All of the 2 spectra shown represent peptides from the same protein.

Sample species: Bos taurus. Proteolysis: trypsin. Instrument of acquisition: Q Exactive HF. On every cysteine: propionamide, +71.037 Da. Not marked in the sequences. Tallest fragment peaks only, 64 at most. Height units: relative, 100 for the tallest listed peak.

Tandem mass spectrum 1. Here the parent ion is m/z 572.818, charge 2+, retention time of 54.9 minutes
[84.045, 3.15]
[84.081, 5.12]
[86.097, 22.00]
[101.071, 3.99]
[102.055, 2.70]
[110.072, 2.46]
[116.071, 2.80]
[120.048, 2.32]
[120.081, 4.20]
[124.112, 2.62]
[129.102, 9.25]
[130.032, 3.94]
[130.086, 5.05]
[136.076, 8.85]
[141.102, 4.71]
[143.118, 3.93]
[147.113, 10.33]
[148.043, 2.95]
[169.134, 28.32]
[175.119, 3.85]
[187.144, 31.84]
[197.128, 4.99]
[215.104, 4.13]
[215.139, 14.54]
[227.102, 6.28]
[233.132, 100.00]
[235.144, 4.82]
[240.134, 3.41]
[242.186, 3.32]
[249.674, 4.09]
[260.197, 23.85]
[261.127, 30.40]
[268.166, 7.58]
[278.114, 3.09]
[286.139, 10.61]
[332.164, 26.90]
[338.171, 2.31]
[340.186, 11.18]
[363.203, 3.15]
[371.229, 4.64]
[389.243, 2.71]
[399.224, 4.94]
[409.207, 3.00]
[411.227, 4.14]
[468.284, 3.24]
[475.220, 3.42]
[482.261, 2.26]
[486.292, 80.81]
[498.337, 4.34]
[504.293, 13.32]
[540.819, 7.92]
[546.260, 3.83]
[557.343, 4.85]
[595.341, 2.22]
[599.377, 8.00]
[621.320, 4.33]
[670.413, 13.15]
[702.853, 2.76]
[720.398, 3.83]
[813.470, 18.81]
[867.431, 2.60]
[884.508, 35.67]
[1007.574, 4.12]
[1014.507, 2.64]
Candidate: M(ox)IAE(me)AIPELK
Estimated probability: 90%
Explained peaks: a2 (233.132), y4 (486.292), y8 (884.508), b2 (261.127), b3 (332.164), y2 (260.197), imm L/I (86.097), y7 (813.470), y6 (670.413), internal IPE (340.186), internal AE(me)A (286.139), y1 (147.113), y1-18 (129.102), y5 (599.377), prec-64^2 (540.819), b3-64 (268.166), internal PE (227.102), imm K-17 (84.081), y1-17 (130.086), b2-64 (197.128), internal IAE(me)A (399.224), y3-18 (371.229), internal AE(me) (215.104), b5 (546.260), b4 (475.220), y2-18 (242.186), y4-18 (468.284), imm E-18 (84.045), y3 (389.243), imm E (102.055), b8-18 (867.431), a1 (120.048), b5-64 (482.261), b6-64 (595.341)

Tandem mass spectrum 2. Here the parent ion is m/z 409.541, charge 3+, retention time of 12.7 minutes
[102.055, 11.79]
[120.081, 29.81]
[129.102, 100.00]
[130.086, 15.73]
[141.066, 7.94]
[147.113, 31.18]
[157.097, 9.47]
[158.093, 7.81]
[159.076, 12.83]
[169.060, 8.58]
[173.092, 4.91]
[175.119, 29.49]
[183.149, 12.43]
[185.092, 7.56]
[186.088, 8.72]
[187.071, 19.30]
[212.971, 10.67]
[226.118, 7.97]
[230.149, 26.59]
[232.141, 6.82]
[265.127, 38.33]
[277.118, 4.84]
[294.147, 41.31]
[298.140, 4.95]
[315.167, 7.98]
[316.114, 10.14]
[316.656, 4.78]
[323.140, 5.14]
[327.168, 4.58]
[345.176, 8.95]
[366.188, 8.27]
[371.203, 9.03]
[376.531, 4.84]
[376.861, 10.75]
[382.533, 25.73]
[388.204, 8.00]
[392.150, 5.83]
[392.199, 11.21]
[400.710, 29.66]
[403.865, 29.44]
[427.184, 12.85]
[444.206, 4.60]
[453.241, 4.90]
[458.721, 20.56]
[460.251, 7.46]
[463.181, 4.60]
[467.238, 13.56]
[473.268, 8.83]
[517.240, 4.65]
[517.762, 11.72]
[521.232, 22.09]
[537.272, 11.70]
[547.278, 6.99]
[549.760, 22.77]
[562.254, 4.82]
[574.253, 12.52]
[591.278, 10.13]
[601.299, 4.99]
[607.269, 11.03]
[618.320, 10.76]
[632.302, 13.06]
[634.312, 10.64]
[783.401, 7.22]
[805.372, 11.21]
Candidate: KGEEFVKN(deam)M(ox)K
Estimated probability: 99%
Explained peaks: y1-18 (129.102), y2 (294.147), y1 (147.113), imm F (120.081), prec-17^3 (403.865), y2-64 (230.149), y9^2 (549.760), b8-17^2 (458.721), y1-17 (130.086), b8^2 (467.238), b4-17 (427.184), b5-17 (574.253), imm E (102.055), y9-64^2 (517.762), y4 (537.272), y6^2 (392.199), internal GEE (316.114), b5 (591.278), y3-64 (345.176), y4-64 (473.268), b3 (315.167), y6 (783.401), y3-17 (392.150), b3-17 (298.140), y2-17 (277.118), b4 (444.206), internal GEEF (463.181)

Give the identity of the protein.
Malate dehydrogenase, mitochondrial (MDH2, Q32LG3).

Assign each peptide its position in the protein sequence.
MIAEAIPELK (315-324), KGEEFVKNMK (329-338).

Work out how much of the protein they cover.
6% of the sequence (20 out of 338 residues).